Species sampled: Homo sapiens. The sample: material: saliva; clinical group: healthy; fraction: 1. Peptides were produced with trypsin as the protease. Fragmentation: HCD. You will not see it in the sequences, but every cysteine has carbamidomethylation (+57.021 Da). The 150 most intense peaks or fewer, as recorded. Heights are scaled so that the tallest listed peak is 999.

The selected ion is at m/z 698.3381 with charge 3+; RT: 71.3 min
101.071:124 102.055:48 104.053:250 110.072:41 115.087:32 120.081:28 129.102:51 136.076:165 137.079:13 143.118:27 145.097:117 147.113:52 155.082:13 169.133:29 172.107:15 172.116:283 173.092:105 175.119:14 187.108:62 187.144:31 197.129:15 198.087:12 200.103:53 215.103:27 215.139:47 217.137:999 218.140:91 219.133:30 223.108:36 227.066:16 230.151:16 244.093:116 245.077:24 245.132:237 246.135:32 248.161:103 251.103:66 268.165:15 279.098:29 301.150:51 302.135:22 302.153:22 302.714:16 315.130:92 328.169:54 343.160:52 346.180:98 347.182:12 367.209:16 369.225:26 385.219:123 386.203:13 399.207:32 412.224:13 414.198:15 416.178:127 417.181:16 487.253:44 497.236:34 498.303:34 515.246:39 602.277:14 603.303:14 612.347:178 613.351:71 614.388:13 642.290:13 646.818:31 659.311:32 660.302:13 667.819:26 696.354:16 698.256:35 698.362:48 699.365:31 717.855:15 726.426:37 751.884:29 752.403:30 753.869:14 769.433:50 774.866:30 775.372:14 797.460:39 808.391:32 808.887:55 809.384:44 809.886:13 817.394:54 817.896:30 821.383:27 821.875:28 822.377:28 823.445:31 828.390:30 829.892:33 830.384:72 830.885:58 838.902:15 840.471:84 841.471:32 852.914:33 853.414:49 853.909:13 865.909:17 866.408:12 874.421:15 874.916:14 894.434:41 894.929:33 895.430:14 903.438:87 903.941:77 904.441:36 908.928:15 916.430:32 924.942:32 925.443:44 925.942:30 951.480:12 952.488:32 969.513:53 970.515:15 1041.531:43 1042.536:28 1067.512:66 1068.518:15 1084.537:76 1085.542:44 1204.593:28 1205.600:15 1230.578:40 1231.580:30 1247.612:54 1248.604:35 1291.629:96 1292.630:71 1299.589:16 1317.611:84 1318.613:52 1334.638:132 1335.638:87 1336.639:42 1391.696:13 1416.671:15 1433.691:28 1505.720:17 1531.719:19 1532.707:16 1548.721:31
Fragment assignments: 101.071 Q immonium, 102.055 E immonium, 104.053 M immonium, 110.072 H immonium, 129.102 y1-H2O, 136.076 Y immonium, 137.079 Y immonium isotope, 145.097 TA-CO internal, 147.113 y1, 155.082 TA-H2O internal, 172.107 AQ-CO internal, 173.092 TA internal, 187.108 VS internal, 187.144 LT-CO internal, 197.129 LT-H2O internal, 200.103 AQ internal, 215.103 DV internal, 215.139 LT internal, 217.137 a2, 218.140 a2 isotope, 223.108 SY-CO internal, 227.066 DE-H2O internal, 230.151 y2-H2O, 244.093 QD internal, 245.077 DE internal, 245.132 b2, 246.135 b2 isotope, 248.161 y2, 251.103 SY internal, 279.098 YD internal, 301.150 TAQ internal, 302.135 DVS internal, 302.153 TAQ internal isotope, 315.130 AQD internal, 328.169 b3-H2O, 343.160 QDV internal, 346.180 b3, 347.182 b3 isotope, 367.209 y3-H2O, 385.219 y3, 399.207 b4-H2O, 412.224 y7-NH3^2, 414.198 AQDV internal, 416.178 TAQD internal, 417.181 TAQD internal isotope, 498.303 y4, 642.290 b6-H2O, 659.311 y11-NH3^2, 660.302 b6, 667.819 y11^2, 752.403 y6-NH3, 769.433 y6, 774.866 y13^2, 775.372 y13^2 isotope, 823.445 y7-NH3, 828.390 b8-H2O, 829.892 y14-H2O^2, 830.384 y14-NH3^2, 830.885 y14-NH3^2 isotope, 838.902 y14^2, 840.471 y7, 841.471 y7 isotope, 865.909 y15-NH3^2, 866.408 y15-NH3^2 isotope, 874.421 y15^2, 874.916 y15^2 isotope, 916.430 y16-NH3^2, 924.942 y16^2, 925.443 y16^2 isotope, 925.942 y16^2 2nd isotope, 952.488 y8-NH3, 969.513 y8, 970.515 y8 isotope, 1067.512 y9-NH3, 1068.518 y9-NH3 isotope, 1084.537 y9, 1085.542 y9 isotope, 1230.578 y10-NH3, 1231.580 y10-NH3 isotope, 1247.612 y10, 1248.604 y10 isotope, 1317.611 y11-NH3, 1318.613 y11-NH3 isotope, 1334.638 y11, 1335.638 y11 isotope, 1336.639 y11 2nd isotope, 1416.671 y12-NH3, 1433.691 y12, 1531.719 y13-NH3, 1548.721 y13
ID: MLTAQDVSYDEARN(+0.98)LHTK (prob. 0.98)
Mods: deamidation on N14; Elemental formula: C88H141N25O32S; Theoretical neutral mass: 2091.9895 Da; Error: +1.4 ppm; Share of listed intensity explained: 71%; Observed mass: 2091.992 Da